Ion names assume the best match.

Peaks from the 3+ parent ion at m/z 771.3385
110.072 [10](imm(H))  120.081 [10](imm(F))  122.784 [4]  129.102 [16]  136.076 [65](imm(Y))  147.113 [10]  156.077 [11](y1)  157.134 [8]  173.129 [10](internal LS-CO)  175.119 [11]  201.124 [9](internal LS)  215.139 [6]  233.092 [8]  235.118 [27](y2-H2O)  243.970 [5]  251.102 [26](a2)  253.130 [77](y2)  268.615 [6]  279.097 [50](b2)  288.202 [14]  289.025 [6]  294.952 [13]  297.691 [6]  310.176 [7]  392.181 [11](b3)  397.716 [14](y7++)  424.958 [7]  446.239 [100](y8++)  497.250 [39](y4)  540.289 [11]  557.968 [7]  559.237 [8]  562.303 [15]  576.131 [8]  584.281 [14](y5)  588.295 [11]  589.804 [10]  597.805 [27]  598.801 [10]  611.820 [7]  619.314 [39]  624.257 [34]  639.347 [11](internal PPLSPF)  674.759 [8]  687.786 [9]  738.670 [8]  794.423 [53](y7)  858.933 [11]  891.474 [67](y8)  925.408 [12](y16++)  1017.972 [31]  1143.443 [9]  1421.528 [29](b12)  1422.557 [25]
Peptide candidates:
* YDLANQDHMM(+15.99)DAPPLSPFPH (possible, 45%)
* YDLANQDHM(+15.99)MDAPPLSPFPH (possible, 40%)
The doubt is over which residue is modified.

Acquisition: The sample analysed here came from Homo sapiens. Acquired with HCD fragmentation.